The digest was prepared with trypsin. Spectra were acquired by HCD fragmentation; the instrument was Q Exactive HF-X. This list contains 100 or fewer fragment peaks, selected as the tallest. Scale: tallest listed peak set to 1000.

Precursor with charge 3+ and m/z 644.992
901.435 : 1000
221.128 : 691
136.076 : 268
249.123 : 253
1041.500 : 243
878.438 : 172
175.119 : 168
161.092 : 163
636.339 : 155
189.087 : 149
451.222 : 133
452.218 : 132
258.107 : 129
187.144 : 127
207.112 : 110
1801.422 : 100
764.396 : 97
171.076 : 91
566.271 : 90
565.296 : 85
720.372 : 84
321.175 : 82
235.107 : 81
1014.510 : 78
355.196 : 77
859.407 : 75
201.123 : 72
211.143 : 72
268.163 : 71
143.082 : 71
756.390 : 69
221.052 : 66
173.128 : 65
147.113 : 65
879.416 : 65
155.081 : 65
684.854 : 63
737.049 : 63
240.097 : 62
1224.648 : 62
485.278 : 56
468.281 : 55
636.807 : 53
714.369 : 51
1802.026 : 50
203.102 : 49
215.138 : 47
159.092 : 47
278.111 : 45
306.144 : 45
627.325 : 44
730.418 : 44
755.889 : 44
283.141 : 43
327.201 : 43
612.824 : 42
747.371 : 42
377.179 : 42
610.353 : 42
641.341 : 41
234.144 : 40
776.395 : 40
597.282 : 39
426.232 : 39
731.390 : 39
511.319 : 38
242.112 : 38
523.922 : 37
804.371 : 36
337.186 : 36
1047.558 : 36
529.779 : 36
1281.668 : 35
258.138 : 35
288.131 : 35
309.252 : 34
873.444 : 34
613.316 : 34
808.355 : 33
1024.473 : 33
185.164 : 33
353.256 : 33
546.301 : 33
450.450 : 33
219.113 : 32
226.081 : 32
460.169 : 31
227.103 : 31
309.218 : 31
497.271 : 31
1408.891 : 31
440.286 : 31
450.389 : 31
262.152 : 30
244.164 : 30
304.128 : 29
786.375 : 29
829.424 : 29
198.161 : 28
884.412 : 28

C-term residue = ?
It is arginine (R).

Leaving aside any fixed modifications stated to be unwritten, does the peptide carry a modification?
Nope.

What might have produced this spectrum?
TSSFAASGPLIPEENKER (prob. 0.99)

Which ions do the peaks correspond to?
161.092: a(2)
171.076: b(2)-H2O
175.119: y(1)
189.087: b(2)
242.112: internal-SGP
258.107: b(3)-H2O
268.163: internal-GPL
288.131: internal-SFA-H2O
306.144: internal-SFA
355.196: internal-SGPL
377.179: internal-SFAA
451.222: y(7)++
546.301: y(4)
612.824: y(10)++
641.341: y(11)++
684.854: y(12)++
720.372: y(13)++
747.371: y(14)-NH3++
755.889: y(14)++
756.390: y(14)++ M+1
786.375: y(6)-H2O
804.371: y(6)
829.424: y(15)++
884.412: y(7)-NH3
901.435: y(7)
1014.510: y(8)
1224.648: y(10)
1281.668: y(11)

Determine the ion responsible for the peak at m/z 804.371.
What appears at m/z 804.371 is y(6), namely the last 6 residues (EENKER), charge 1+.

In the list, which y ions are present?
y1, y4, y6, y7, y8, y10, y11, y12, y13, y14 and y15.

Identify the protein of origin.
AP-4 complex subunit beta-1 (AP4B1, Q9Y6B7), residues 591 to 608.

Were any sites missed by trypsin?
1 left uncut: after K16.